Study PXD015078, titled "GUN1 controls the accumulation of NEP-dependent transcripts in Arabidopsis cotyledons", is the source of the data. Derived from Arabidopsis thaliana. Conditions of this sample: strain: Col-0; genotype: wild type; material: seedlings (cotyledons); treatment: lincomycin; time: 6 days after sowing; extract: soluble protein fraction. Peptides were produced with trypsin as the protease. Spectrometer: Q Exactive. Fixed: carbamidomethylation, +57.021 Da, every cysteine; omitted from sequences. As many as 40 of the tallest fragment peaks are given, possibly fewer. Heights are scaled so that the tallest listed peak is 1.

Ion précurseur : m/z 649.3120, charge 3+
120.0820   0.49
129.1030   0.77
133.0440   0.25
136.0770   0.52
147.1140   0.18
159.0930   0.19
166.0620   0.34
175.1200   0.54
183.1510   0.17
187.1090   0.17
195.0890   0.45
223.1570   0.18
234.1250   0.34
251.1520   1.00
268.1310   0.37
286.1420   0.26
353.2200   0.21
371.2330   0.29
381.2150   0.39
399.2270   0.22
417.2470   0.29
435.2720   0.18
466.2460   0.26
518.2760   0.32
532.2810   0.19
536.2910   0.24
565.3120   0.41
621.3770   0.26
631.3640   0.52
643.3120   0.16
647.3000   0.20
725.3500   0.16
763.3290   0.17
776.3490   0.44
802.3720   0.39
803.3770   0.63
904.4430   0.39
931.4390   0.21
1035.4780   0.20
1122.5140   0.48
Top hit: HGTGIVCVSMKEDDLER
Reliability: near certain
Elemental formula: C79H132N24O29S2; Calculated monoisotopic mass: 1944.9033 Da; Explained intensity: 35%; Precursor neutral mass: 1944.914 Da
Peak assignments: 175.1200 y1; 417.2470 y3; 532.2810 y4; 647.3000 y5; 776.3490 y6; 904.4430 y7; 1035.4780 y8; 1122.5140 y9; 195.0890 b2; 466.2460 b5; 565.3120 b6; 725.3500 b7; 643.3120 parent-H2O^3; 371.2330 int(TGIV); 133.0440 imm. C(cam)